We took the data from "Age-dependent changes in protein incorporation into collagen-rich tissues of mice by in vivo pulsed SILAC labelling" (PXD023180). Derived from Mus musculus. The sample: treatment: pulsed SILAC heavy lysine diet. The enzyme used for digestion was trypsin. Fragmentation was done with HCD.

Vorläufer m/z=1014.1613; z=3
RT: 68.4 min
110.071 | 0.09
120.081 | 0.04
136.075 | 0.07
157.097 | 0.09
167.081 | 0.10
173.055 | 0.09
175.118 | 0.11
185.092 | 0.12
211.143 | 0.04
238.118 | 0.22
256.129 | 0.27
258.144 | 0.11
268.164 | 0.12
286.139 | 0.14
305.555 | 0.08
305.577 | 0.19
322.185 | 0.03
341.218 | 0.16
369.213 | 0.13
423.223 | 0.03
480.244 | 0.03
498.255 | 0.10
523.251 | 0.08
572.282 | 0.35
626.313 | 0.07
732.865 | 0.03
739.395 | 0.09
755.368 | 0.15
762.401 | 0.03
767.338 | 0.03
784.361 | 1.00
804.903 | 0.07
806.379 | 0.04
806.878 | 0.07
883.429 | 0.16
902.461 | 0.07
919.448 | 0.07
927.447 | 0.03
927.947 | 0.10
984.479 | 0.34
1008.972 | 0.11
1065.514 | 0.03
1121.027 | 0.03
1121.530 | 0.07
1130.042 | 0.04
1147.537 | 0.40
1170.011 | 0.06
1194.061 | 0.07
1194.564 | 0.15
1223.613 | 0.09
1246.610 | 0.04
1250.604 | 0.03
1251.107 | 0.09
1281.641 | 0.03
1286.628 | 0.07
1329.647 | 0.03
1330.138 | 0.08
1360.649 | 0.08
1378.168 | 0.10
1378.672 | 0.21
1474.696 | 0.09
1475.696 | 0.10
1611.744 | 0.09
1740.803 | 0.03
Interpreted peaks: 175.118: y1 +R; 322.185: y2 +F; 572.282: y4 +SY; 784.361: y6 +PD; 883.429: y7 +V; 984.479: y8 +T; 1147.537: y9 +Y; 1246.610: y10 +V; 1360.649: y11 +N; 1474.696: y12 +N; 1611.744: y13 +H; 806.379: y13 2+; 1740.803: y14 +E; 927.447: y15 2+ +L; 1008.972: y16 2+ +Y; 1065.514: y17 2+ +L; 1194.061: y19 2+ +EQ; 1250.604: y20 2+ +L; 1329.647: y22 2+ +SA; 1378.168: y23 2+ +P; 173.055: b2 +DG; 286.139: b3 +L; 767.338: y6-NH3; 1121.027: y18-NH3 2+; 523.251: b6-H2O; 258.144: a3; 157.097: internal-PS-CO; 167.081: internal-PS-H2O; 185.092: internal-PS; 211.143: internal-LP; 238.118: internal-PSA-H2O; 256.129: internal-PSA; 268.164: internal-GLP; 369.213: internal-LPSA; 498.255: internal-PSALE; 626.313: internal-PSALEQ; 110.071: imm(H); 120.081: imm(F); 136.075: imm(Y); 806.878: y13 2+ iso1; 1121.530: y18-NH3 2+ iso1; 1194.564: y19 2+ iso1; 1330.138: y22 2+ iso1; 1378.672: y23 2+ iso1; 1475.696: y12 iso1
Likeliest peptide: DGLPSALEQLYLEHNNVYTVPDSYFR
Posterior probability: 99%
Modified residues: none
Formula: C138H202N34O44
Calculated mass: 3039.4614 Da
Precursor mass error: +0.2 ppm
Explained intensity: 80%
Bonds covered: 20 of 25
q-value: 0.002
Protein match: Fibromodulin (Fmod, P50608)
Protein's organism: Mus musculus
Termini: one end was not made by the enzyme